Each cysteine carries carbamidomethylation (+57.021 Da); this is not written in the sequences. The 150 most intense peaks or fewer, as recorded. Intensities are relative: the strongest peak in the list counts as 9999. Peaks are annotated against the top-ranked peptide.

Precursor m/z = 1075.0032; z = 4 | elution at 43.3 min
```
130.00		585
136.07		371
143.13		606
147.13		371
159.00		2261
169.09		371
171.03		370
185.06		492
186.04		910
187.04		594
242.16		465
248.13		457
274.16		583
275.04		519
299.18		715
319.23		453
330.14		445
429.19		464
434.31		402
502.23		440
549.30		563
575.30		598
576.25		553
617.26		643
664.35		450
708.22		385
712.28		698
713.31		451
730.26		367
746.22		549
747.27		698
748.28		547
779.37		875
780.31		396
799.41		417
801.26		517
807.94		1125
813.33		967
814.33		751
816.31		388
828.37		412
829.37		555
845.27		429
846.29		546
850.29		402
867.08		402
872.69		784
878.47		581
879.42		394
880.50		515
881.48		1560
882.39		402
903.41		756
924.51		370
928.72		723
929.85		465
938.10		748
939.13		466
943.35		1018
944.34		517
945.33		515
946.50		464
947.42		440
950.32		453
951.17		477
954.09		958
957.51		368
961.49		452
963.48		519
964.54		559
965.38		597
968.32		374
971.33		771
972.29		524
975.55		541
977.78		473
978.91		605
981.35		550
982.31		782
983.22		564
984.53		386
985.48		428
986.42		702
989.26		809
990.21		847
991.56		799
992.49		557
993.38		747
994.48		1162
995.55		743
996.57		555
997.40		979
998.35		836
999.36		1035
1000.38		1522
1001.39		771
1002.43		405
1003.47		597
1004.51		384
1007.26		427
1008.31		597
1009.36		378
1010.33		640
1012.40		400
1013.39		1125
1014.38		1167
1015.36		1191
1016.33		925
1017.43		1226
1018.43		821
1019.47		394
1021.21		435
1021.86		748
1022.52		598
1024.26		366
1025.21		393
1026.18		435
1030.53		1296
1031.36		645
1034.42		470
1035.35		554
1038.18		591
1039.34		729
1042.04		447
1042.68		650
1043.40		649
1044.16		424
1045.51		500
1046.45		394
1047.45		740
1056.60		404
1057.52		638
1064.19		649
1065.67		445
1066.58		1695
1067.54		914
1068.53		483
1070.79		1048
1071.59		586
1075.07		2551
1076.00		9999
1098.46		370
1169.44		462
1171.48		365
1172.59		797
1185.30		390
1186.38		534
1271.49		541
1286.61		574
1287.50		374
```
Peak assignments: none made
Call: not identified
Measured neutral mass: 4295.984 Da

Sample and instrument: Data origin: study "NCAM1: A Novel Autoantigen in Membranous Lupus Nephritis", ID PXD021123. Sample from Homo sapiens. Conditions of this sample: material: frozen kidney biopsy tissue; extract: IgG co-immunoprecipitation (protein G beads). Digested with trypsin. Which instrument and fragmentation? Orbitrap Fusion Lumos and HCD. Fragment m/z values are accurate only to about 0.5.